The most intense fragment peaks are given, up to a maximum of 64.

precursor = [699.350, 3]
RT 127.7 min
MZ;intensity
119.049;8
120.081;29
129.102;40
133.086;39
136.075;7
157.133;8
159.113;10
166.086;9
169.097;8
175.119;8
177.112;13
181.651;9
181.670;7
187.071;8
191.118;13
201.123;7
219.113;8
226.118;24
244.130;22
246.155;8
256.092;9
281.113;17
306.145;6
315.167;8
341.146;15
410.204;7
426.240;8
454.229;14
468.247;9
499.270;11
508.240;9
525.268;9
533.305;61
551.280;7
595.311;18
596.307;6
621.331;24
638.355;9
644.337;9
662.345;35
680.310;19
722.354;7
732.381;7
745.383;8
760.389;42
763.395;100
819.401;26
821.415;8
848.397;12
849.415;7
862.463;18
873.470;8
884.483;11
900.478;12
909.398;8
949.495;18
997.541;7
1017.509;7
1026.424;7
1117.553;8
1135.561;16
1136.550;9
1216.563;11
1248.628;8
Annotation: {"763.395": "y7", "533.305": "y5", "662.345": "y6", "120.081": "immonium F", "680.310": "b6", "949.495": "y9", "862.463": "y8", "1135.561": "y11", "191.118": "a2", "848.397": "b8", "1216.563": "b12-H2O", "468.247": "internal PALGE", "644.337": "y6-H2O", "315.167": "internal SVQ", "745.383": "y7-H2O", "169.097": "internal PA", "187.071": "internal GE", "219.113": "b2", "175.119": "y1", "1117.553": "y11-H2O", "201.123": "internal VT", "306.145": "b3"}
Candidates:
1) AFSVQM[+15.9949]PALGESVTEGTVTR: 99%
Monoisotopic mass: 2095.0256 Da
Matched intensity: 44%
Source protein: Dihydrolipoyllysine-residue acetyltransferase component of pyruvate dehydrogenase complex (dlaT, P9WIS7)
Protein positions: 2-21
Order not fixed by the main ion series: A1-F2, V4-M6, P7-A8, G10-E11, G16-T19

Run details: The biological source of the sample is Mycobacterium tuberculosis H37Rv. The proteins underwent trypsin digestion. The instrument in this experiment was Orbitrap Eclipse.